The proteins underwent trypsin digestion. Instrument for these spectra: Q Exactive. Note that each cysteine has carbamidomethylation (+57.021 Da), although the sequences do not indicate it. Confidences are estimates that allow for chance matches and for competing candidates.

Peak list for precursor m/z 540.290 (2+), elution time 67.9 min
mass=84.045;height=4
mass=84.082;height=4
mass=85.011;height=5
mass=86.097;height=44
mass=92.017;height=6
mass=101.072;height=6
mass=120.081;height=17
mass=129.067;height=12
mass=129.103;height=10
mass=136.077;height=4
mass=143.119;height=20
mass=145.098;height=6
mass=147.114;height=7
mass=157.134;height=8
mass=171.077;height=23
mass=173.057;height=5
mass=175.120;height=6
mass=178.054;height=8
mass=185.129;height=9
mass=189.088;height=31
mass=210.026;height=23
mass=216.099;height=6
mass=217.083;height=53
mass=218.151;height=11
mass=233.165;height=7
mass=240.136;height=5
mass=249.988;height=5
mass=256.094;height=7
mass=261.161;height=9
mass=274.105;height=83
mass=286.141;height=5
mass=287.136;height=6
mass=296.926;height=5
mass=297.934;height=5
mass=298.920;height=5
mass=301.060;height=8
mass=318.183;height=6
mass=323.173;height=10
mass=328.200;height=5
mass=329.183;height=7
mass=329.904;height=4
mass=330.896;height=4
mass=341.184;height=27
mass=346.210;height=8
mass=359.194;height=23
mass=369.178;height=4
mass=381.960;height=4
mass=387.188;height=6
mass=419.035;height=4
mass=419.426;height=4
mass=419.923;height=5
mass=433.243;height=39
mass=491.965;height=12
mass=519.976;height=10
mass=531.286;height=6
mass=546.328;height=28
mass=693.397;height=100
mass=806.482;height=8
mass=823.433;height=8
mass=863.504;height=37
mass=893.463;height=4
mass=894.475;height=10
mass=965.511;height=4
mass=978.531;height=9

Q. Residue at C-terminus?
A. K (lysine).

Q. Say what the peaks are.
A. y1 = 147.114, y2 = 218.151, y3 = 346.210, y4 = 433.243, y5 = 546.328, y6 = 693.397, y7 = 806.482, y8 = 863.504, y9 = 978.531, b2 = 217.083, b3 = 274.105, b4 = 387.188, y1-18 = 129.103, y3-18 = 328.200, y3-17 = 329.183, b3-18 = 256.094, b4-18 = 369.178, a2 = 189.088, a4 = 359.194, prec-18^2+ = 531.286, internal DG = 173.057, internal SQ = 216.099, internal IF-28 = 233.165, internal IF = 261.161, internal DGI = 286.141, internal SQA = 287.136, internal GIF = 318.183, imm(Q-17) = 84.045, imm(K-17) = 84.082, imm(L/I) = 86.097, imm(Q) = 101.072, imm(F) = 120.081

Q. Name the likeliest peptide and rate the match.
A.
1) TDGIFLSQAK - near certain

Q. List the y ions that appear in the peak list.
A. y1, y2, y3, y4, y5, y6, y7, y8 and y9.

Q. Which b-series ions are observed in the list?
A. b2, b3 and b4.

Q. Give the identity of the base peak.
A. m/z 693.397: y6, the last 6 residues (FLSQAK), charge 1+.

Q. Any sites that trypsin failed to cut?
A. It has none.